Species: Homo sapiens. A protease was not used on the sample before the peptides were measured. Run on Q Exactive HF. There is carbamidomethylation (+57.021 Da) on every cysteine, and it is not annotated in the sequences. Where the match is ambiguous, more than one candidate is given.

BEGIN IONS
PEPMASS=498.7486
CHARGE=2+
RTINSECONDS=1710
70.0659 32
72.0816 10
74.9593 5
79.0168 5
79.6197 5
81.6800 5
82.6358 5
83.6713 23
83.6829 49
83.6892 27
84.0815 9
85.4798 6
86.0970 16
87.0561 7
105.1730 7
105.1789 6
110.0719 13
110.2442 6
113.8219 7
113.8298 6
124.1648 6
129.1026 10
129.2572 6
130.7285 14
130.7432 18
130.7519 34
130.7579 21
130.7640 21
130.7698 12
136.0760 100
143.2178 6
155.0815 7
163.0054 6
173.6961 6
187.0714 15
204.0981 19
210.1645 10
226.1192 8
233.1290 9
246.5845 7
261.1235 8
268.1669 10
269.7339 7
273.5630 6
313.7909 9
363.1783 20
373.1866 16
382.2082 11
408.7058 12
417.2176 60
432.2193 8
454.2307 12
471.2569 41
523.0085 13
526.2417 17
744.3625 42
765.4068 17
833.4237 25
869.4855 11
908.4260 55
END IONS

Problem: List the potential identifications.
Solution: YPQHPGLNA
Certainty: 0.95
Also possible: none

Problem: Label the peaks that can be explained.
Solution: imm Y = 136.0760, y8^2+ = 417.2176, y5 = 471.2569, imm P = 70.0659, y8 = 833.4237, internal PQH = 363.1783, y2 = 204.0981, b4 = 526.2417, imm L/I = 86.0970, y2-17 = 187.0714, imm H = 110.0719, y8-17^2+ = 408.7058, internal PGLN = 382.2082, internal PGL = 268.1669, a2 = 233.1290, b2 = 261.1235, imm N = 87.0561

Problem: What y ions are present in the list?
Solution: y2, y5 and y8.